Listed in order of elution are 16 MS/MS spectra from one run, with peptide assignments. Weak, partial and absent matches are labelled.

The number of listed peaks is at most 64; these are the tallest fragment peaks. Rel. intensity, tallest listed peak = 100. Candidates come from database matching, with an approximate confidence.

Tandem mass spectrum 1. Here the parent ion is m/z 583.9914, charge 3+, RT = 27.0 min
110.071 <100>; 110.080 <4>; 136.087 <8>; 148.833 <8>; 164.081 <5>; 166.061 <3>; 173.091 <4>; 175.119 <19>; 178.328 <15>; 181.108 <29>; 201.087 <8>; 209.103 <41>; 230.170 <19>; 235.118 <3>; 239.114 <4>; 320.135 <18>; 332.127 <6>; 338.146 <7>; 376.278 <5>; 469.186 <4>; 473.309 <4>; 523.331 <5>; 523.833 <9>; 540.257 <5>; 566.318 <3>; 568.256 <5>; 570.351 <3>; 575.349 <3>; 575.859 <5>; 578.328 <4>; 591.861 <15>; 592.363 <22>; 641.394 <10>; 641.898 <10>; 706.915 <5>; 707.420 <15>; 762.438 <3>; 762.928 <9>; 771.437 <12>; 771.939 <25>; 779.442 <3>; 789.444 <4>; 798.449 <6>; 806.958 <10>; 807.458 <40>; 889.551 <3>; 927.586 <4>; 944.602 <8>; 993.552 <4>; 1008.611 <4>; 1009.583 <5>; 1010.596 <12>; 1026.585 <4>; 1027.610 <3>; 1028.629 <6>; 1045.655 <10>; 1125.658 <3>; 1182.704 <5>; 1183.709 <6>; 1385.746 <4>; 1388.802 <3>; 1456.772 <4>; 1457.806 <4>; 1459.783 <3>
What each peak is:
175.119 y1+ +R
944.602 y6+
1045.655 y7+ +T
523.331 y7++
1182.704 y8+ +H
591.861 y8++
641.394 y9++ +V
706.915 y10++ +M
771.437 y11++ +E
806.958 y12++ +A
209.103 b2+ +HA
338.146 b3+ +E
469.186 b4+ +M
568.256 b5+ +V
927.586 y6-NH3+
1028.629 y7-NH3+
762.438 y11-H2O++
762.928 y11-NH3++
798.449 y12-NH3++
320.135 b3-H2O+
181.108 a2+
540.257 a5+
173.091 internal AE-CO
201.087 internal AE
239.114 internal HT
332.127 internal AEM
110.071 Imm-H
230.170 intact tag
641.898 y9++ M+1
1183.709 y8+ M+1
Peptide call: HAEMVHTGLK[+229.1629]LER (0.99)

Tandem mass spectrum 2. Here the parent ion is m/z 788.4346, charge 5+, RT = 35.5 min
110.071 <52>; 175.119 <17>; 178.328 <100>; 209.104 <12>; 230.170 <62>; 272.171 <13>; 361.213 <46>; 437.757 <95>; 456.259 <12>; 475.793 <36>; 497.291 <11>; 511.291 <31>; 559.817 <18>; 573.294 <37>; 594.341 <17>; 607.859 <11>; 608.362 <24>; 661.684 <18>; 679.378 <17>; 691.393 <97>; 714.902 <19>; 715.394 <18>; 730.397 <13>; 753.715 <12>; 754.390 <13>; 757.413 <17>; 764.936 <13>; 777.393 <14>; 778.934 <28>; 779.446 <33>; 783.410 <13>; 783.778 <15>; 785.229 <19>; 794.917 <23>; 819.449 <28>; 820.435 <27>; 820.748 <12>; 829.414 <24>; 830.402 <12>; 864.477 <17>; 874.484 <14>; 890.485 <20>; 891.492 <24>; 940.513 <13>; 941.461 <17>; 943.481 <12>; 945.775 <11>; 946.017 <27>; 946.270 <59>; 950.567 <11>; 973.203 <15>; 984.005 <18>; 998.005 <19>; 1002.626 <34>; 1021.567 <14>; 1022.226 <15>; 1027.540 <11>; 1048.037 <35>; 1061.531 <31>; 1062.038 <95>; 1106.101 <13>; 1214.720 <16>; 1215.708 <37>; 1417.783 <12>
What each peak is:
175.119 y1+ +R
272.171 y2+ +P
456.259 y4+ +PS
950.567 y6+ +K[+229.1629]H
475.793 y6++
794.917 y12++
1106.101 y15++ +HQK[+229.1629]
940.513 y22+++
437.757 b4++
1021.567 b5+ +F
511.291 b5++
559.817 b6++ +P
679.378 b9++ +PAA
714.902 b10++ +A
778.934 b11++ +Q
783.778 b16+++
819.449 b12-H2O++
110.071 Imm-H
230.170 intact tag
Peptide call: [+229.1629]-GDK[+229.1629]DFPPAAAQVAHQK[+229.1629]PHASMDK[+229.1629]HPSPR picked at isotope +1 (0.90)

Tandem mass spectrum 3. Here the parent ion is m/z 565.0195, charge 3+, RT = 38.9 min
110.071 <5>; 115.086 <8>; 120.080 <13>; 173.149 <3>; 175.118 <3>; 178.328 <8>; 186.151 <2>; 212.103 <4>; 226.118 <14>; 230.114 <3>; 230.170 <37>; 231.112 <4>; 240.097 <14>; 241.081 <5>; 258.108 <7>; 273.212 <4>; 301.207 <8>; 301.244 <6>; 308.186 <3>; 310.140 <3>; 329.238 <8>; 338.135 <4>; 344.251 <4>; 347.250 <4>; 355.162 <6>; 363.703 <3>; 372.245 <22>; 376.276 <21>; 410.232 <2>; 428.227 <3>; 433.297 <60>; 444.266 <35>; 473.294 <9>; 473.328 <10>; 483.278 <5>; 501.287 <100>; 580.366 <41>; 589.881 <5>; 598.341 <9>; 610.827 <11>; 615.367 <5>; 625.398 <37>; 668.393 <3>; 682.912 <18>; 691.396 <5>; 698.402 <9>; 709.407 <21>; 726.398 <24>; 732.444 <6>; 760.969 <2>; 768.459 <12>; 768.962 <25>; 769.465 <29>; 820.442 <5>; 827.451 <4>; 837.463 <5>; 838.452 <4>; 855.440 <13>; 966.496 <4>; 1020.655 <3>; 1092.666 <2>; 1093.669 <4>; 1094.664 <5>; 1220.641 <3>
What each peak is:
376.276 y1+ +K[+229.1629]
589.881 y7++
625.398 y8++ +A
682.912 y9++ +N[+0.9840]
329.238 b1+ +[+229.1629]-V
444.266 b2+ +N[+0.9840]
301.244 a1+
230.170 intact tag
Peptide call: [+229.1629]-VN[+0.9840]ASASSLK[+229.1629]K[+229.1629] (0.40)

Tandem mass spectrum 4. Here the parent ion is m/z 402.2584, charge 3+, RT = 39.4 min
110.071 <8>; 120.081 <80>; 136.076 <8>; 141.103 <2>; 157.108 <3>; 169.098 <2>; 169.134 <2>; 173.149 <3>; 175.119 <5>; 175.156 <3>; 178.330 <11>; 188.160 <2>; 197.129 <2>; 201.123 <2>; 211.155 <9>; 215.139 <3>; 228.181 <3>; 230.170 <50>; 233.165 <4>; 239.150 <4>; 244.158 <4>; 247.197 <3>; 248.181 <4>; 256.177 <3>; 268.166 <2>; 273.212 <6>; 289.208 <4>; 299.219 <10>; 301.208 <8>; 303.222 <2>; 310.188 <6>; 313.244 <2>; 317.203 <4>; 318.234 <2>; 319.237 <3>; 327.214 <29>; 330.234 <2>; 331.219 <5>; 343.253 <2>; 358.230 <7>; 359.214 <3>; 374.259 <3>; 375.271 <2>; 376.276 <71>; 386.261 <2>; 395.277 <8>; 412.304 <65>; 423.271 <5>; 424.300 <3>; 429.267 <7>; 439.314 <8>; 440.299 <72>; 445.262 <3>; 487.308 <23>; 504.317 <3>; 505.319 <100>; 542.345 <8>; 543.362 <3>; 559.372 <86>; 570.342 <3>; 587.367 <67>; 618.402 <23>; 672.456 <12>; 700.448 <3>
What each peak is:
376.276 y1+ +K[+229.1629]
505.319 y2+ +E
618.402 y3+ +I
317.203 y6+++ +AIF
256.177 b2+ +RV
327.214 b3+ +A
440.299 b4+ +I
587.367 b5+ +F
700.448 b6+ +I
487.308 y2-H2O+
244.158 y2-H2O++
239.150 b2-NH3+
120.081 b2-NH3++
310.188 b3-NH3+
423.271 b4-NH3+
570.342 b5-NH3+
228.181 a2+
299.219 a3+
412.304 a4+
559.372 a5+
672.456 a6+
230.170 intact tag
Peptide call: RVAIFIEK[+229.1629] (0.99)

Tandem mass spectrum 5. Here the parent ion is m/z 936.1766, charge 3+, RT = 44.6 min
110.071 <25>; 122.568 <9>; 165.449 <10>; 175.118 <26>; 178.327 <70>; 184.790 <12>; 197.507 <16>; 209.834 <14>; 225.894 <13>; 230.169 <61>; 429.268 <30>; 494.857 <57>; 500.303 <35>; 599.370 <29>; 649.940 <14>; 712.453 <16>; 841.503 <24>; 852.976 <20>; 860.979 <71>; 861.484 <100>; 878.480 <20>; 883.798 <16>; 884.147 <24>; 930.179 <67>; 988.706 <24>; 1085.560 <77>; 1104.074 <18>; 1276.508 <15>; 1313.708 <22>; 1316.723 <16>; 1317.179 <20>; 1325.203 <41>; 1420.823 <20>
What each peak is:
175.118 y1+ +R
988.706 y4+ +VK[+229.1629]K[+229.1629]
494.857 y4++
1420.823 y8+
860.979 y10++ +HY
1104.074 y14++
429.268 b2+ +[+229.1629]-AQ
500.303 b3+ +A
599.370 b4+ +V
712.453 b5+ +L
841.503 b6+ +E
1085.560 b8+ +ED
930.179 parent-NH3+++
110.071 Imm-H
230.169 intact tag
861.484 y10++ M+1
Peptide call: [+229.1629]-AQAVLEEDHYGMEDVK[+229.1629]K[+229.1629]R picked at isotope +1 (0.99)

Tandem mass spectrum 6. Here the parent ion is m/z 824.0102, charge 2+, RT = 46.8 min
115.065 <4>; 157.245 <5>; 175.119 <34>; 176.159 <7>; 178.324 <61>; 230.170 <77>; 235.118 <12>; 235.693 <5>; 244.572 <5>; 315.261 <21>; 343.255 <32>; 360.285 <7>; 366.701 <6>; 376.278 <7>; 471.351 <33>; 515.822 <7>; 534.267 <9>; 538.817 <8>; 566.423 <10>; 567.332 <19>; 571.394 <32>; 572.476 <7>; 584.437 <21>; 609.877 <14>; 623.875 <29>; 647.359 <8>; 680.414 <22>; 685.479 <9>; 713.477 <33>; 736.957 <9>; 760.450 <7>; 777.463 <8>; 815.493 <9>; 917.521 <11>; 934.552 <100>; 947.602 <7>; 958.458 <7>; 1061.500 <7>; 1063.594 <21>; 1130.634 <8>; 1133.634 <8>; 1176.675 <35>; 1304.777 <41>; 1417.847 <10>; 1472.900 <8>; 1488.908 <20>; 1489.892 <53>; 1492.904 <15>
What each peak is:
175.119 y1+ +R
571.394 y5+
934.552 y8+ +PHE
1063.594 y9+ +E
1176.675 y10+ +L
471.351 b2+ +LK[+229.1629]
584.437 b3+ +L
713.477 b4+ +E
947.602 b6+ +PH
538.817 b7++ +E
1133.634 b8+ +G
567.332 b8++
623.875 b9++ +L
680.414 b10++ +L
1472.900 b11+ +L
736.957 b11++
917.521 y8-NH3+
566.423 b3-H2O+
685.479 a4+
815.493 parent-NH3++
235.118 internal PH
534.267 internal PHEGL
230.170 intact tag
Peptide call: LK[+229.1629]LEPHEGLLLR (0.99)

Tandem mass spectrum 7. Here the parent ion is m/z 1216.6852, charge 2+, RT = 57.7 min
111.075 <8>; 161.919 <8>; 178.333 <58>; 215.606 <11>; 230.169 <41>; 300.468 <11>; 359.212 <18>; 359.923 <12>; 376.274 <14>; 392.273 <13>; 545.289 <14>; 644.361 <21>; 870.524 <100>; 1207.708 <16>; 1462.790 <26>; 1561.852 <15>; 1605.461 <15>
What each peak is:
376.274 y1+ +K[+229.1629]
870.524 y6+
359.212 b1+ +[+229.1629]-E
545.289 b2+ +W
644.361 b3+ +V
1462.790 b9+
1561.852 b10+ +V
230.169 intact tag
Peptide call: [+229.1629]-EWVESMGGK[+229.1629]VPPATQK[+229.1629] picked at isotope +1 (0.90)

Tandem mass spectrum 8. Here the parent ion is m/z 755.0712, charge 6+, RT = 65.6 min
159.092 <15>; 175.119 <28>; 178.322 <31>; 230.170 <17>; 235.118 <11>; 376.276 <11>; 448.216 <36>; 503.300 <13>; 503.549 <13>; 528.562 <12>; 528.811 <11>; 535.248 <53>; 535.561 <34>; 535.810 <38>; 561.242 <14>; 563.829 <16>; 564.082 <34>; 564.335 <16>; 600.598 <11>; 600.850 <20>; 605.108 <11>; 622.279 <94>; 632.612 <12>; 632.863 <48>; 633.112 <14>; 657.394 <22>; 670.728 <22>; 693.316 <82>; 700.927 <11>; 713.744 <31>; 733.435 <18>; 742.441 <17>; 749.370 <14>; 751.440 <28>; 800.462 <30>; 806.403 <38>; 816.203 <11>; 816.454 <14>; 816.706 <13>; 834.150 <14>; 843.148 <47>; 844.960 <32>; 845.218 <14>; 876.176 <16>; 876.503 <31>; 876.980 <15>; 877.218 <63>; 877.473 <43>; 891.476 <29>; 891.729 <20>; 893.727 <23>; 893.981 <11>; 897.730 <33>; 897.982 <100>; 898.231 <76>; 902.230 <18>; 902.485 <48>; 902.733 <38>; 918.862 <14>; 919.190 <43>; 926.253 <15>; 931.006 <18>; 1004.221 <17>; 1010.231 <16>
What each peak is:
175.119 y1+ +R
448.216 y4+ +GTD
535.248 y5+ +S
622.279 y6+ +S
693.316 y7+ +A
806.403 y8+ +L
749.370 y14++
700.927 b8++
670.728 b11+++ +HK[+229.1629]D
713.744 b12+++ +E
751.440 b13+++ +I
800.462 b14+++ +F
843.148 b15+++ +Q
876.176 b16+++ +V
918.862 b17+++ +Q
159.092 Imm-W
230.170 intact tag
876.503 b16+++ M+1
919.190 b17+++ M+1
Peptide call: [+229.1629]-LK[+229.1629]LHSFESHK[+229.1629]DEIFQVQWSPHNETILASSGTDR picked at isotope +1 (0.98)

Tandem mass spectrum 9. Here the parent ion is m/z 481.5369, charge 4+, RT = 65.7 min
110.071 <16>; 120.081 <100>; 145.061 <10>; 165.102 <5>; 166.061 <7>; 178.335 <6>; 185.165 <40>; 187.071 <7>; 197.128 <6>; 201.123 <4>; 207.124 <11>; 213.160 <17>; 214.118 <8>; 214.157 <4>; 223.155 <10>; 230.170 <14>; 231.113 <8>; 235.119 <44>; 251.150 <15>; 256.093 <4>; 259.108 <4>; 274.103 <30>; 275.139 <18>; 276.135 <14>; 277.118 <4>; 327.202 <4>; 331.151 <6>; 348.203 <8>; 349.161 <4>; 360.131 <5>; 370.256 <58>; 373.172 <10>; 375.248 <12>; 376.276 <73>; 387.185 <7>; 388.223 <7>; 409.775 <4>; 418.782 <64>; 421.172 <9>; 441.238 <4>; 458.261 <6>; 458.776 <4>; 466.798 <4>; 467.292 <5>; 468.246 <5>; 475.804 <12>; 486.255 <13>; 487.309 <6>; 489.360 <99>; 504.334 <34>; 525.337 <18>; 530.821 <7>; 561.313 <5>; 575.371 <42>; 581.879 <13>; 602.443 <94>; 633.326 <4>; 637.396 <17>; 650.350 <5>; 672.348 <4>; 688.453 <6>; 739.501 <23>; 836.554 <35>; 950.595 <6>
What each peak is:
376.276 y1+ +K[+229.1629]
489.360 y2+ +L
602.443 y3+ +L
739.501 y4+ +H
370.256 y4++
836.554 y5+ +P
418.782 y5++
950.595 y6+ +N
475.804 y6++
525.337 y7++ +V
581.879 y8++ +I
213.160 b2+ +VL
486.255 b5+ +SGE
633.326 b6+ +F
467.292 y6-NH3++
637.396 y9-NH3++
468.246 b5-H2O+
185.165 a2+
458.261 a5+
145.061 internal SG
187.071 internal GE
201.123 internal LS
207.124 internal PH-CO
214.118 internal VN
223.155 internal HL-CO
235.119 internal PH
251.150 internal HL
256.093 internal SGE-H2O
259.108 internal EF-H2O
274.103 internal SGE
276.135 internal FQ
277.118 internal EF
327.202 internal IVN
348.203 internal PHL
349.161 internal NPH
387.185 internal LSGE
421.172 internal SGEF
110.071 Imm-H
120.081 Imm-F
230.170 intact tag
Peptide call: VLSGEFQIVNPHLLK[+229.1629] (0.99)

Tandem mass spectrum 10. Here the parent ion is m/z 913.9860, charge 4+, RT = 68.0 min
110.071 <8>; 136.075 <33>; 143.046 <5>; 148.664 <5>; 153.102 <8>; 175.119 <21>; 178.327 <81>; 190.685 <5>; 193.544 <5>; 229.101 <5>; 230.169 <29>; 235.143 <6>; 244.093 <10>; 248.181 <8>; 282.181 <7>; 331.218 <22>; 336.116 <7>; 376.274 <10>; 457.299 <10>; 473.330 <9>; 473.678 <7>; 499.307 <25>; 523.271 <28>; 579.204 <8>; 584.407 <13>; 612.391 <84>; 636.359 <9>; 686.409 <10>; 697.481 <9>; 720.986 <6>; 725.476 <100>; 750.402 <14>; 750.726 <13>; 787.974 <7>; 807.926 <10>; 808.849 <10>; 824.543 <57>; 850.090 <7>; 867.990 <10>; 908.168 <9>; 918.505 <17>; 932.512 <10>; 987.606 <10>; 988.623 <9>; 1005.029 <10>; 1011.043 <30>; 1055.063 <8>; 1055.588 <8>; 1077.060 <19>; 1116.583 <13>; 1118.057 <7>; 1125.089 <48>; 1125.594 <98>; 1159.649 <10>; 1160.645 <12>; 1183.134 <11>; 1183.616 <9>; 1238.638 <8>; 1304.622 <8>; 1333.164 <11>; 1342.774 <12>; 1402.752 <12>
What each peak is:
175.119 y1+ +R
523.271 y4+ +PNH
636.359 y5+ +L
686.409 y9++
867.990 y12++ +SFE
918.505 y13++ +T
1011.043 y15++ +GQ
1125.089 y17++ +PM
750.402 y17+++
331.218 b1+ +[+229.1629]-T
499.307 b3+ +PA
612.391 b4+ +L
725.476 b5+ +I
824.543 b6+ +V
987.606 b7+ +Y
1159.649 b9+ +GD
1402.752 b11+ +QD
1116.583 y17-NH3++
697.481 a5+
229.101 internal PM
244.093 internal DQ
282.181 internal PAL
336.116 internal YGD
110.071 Imm-H
136.075 Imm-Y
230.169 intact tag
1125.594 y17++ M+1
1160.645 b9+ M+1
Peptide call: [+229.1629]-TPALIVYGDQDPMGQTSFEHLK[+229.1629]QLPNHR picked at isotope +2 (0.99)

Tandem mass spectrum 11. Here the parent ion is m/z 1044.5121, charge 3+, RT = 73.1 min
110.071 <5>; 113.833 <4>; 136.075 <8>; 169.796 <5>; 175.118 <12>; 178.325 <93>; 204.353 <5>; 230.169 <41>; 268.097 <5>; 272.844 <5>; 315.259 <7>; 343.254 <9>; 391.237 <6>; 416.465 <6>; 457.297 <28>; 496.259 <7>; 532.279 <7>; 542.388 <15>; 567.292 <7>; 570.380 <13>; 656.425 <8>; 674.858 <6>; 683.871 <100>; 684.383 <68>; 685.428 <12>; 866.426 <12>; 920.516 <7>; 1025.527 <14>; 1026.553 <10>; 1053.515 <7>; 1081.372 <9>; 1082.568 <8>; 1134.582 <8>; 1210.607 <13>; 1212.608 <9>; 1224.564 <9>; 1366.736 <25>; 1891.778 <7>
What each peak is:
175.118 y1+ +R
920.516 y5+
1366.736 y9+
683.871 y9++
866.426 y12++ +YSD
343.254 b1+ +[+229.1629]-L
457.297 b2+ +N
570.380 b3+ +I
1082.568 b8+
674.858 y9-H2O++
315.259 a1+
542.388 a3+
136.075 Imm-Y
230.169 intact tag
Peptide call: [+229.1629]-LNINPEDGMADYSDPSYVK[+229.1629]QMER picked at isotope +1 (0.90)

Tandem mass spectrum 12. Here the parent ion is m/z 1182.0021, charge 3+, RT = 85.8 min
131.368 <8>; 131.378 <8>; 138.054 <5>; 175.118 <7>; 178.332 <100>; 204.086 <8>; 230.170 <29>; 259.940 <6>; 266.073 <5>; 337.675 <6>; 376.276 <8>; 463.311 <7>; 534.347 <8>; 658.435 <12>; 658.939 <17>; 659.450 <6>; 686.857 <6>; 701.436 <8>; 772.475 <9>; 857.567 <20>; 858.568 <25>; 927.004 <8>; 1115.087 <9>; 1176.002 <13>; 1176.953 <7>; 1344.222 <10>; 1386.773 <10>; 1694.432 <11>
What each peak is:
376.276 y1+ +K[+229.1629]
463.311 y2+ +S
534.347 y3+ +A
857.567 y6+ +PLL
658.435 y8++ +TK[+229.1629]
701.436 b5+
772.475 b6+ +A
230.170 intact tag
658.939 y8++ M+1
858.568 y6+ M+1
Peptide call: [+229.1629]-ASLLSAPPC[+57.0215]RDIVIEMEDTK[+229.1629]PLLASK[+229.1629] picked at isotope +2 (0.90)

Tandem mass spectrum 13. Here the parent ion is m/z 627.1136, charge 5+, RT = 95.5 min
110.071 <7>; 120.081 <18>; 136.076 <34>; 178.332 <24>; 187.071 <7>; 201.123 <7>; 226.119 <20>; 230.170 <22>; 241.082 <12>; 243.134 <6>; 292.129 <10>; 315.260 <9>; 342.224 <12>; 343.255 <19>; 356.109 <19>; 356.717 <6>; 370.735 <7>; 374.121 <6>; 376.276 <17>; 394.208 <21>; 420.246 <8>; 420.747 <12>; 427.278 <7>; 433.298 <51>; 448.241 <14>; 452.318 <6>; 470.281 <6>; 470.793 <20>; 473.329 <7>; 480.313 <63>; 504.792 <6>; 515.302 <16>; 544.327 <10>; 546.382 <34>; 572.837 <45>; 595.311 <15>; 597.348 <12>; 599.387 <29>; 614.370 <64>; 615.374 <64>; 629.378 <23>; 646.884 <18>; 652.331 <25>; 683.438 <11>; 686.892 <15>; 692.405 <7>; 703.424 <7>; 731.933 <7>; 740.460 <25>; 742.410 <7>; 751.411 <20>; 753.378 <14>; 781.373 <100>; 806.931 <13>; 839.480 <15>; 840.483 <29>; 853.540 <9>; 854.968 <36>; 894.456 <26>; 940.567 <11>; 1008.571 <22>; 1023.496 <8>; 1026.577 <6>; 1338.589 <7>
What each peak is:
376.276 y1+ +K[+229.1629]
433.298 y2+ +G
546.382 y3+ +L
683.438 y4+ +H
342.224 y4++
740.460 y5+ +G
370.735 y5++
853.540 y6+ +L
427.278 y6++
940.567 y7+ +S
470.793 y7++
544.327 y8++ +F
572.837 y9++ +G
629.378 y10++ +L
686.892 y11++ +D
751.411 y12++ +E
448.241 b2+ +[+229.1629]-MS
595.311 b3+ +F
652.331 b4+ +G
781.373 b5+ +E
894.456 b6+ +I
1023.496 b7+ +E
1338.589 b10+ +EDA
742.410 y12-H2O++
806.931 y13-NH3++
420.246 a2+
753.378 a5+
187.071 internal GE
201.123 internal SL
243.134 internal EI
292.129 internal YQ
356.109 internal EED-H2O
374.121 internal EED
110.071 Imm-H
120.081 Imm-F
136.076 Imm-Y
230.170 intact tag
Peptide call: [+229.1629]-MSFGEIEEDAYQEDLGFSLGHLGK[+229.1629] picked at isotope +1 (0.98)

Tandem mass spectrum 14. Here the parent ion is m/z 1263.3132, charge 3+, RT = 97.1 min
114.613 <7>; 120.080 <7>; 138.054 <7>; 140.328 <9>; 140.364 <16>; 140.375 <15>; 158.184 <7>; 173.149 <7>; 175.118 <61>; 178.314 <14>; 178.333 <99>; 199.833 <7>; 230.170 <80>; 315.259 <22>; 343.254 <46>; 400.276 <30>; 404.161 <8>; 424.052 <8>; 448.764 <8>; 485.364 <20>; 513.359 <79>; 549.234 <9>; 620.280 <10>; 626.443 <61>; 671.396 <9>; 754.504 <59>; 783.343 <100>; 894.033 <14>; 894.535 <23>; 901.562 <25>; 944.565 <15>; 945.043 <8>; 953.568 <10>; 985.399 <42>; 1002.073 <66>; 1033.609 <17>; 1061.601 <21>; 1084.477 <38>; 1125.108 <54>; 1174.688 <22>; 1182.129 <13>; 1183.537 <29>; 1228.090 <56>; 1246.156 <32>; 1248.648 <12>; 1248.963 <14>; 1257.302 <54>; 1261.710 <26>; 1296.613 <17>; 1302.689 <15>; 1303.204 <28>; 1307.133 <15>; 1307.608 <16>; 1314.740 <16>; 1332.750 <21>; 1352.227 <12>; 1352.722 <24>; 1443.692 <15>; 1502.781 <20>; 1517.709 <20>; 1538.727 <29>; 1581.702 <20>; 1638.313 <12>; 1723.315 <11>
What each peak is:
175.118 y1+ +R
620.280 y5+
783.343 y6+ +Y
985.399 y8+ +SD
1084.477 y9+ +V
1183.537 y10+ +V
1296.613 y11+ +I
1538.727 y13+ +NQ
1228.090 y19++
1307.133 y21++ +SA
1443.692 y23++ +C[+57.0215]L
343.254 b1+ +[+229.1629]-I
400.276 b2+ +G
513.359 b3+ +L
626.443 b4+ +I
754.504 b5+ +Q
901.562 b6+ +F
1061.601 b7+ +C[+57.0215]
1174.688 b8+ +L
1261.710 b9+ +S
1332.750 b10+ +A
894.033 b12++ +PK[+229.1629]
944.565 b13++ +T
1002.073 b14++ +D
1125.108 b16++ +MD
1182.129 b17++ +N
1246.156 b18++ +Q
1302.689 b19++ +I
1352.227 b20++ +V
1502.781 b23++ +VSD
404.161 y3-NH3+
1314.740 b10-H2O+
315.259 a1+
485.364 a3+
1033.609 a7+
1257.302 parent-NH3+++
671.396 internal PK[+229.1629]TD
120.080 Imm-F
230.170 intact tag
894.535 b12++ M+1
1352.722 b20++ M+1
Peptide call: [+229.1629]-IGLIQFC[+57.0215]LSAPK[+229.1629]TDMDNQIVVSDYAQMDR picked at isotope +1 (0.99)

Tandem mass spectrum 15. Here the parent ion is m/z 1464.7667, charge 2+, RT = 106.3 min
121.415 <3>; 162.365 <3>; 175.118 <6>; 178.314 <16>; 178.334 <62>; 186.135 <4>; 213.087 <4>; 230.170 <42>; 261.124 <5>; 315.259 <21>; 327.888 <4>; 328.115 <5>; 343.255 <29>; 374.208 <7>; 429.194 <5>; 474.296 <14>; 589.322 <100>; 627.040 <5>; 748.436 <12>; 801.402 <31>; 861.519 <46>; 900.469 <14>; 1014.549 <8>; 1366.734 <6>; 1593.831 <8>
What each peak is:
175.118 y1+ +R
748.436 y6+
861.519 y7+ +L
343.255 b1+ +[+229.1629]-I
474.296 b2+ +M
589.322 b3+ +D
801.402 b5+ +PD
900.469 b6+ +V
315.259 a1+
213.087 internal DP
261.124 internal PY
328.115 internal DPD
374.208 internal LPY
230.170 intact tag
Peptide call: [+229.1629]-IMDPDVITGYNIQNFDLPYLISR picked at isotope +2 (0.90)

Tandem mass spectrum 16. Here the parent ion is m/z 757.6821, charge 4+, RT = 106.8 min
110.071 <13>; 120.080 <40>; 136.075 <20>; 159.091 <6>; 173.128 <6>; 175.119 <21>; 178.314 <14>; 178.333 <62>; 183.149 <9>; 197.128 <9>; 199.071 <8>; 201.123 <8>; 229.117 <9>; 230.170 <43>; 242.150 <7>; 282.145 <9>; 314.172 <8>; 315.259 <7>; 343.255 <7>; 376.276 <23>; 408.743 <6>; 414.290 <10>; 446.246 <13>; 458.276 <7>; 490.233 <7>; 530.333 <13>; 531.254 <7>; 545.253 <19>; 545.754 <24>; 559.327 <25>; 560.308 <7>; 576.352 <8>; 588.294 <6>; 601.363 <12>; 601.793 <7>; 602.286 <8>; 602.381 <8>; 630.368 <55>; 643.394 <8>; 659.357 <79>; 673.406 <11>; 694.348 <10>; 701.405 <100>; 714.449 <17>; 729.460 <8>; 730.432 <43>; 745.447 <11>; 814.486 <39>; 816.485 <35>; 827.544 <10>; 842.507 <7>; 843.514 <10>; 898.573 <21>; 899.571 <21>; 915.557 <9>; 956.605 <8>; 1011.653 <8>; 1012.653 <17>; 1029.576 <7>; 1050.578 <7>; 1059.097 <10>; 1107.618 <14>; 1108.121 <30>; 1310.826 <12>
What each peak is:
175.119 y1+ +R
530.333 y4+ +ELL
601.363 y5+ +A
714.449 y6+ +L
827.544 y7+ +L
898.573 y8+ +A
1011.653 y9+ +L
446.246 b2+ +[+229.1629]-SE
559.327 b3+ +L
630.368 b4+ +A
701.405 b5+ +A
814.486 b6+ +L
673.406 a5+
282.145 internal PPS
314.172 internal ELA
110.071 Imm-H
230.170 intact tag
899.571 y8+ M+1
1012.653 y9+ M+1
Peptide call: [+229.1629]-SELAALPPSVQEEHGQLLALLAELLR picked at isotope +1 (0.90)

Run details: Species: Homo sapiens. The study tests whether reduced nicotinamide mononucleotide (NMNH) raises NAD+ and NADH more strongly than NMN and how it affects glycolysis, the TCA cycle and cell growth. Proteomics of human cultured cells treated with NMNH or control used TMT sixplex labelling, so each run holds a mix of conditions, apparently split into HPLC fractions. The digestion used trypsin. Spectra were acquired by HCD fragmentation; the instrument was Orbitrap Fusion Lumos.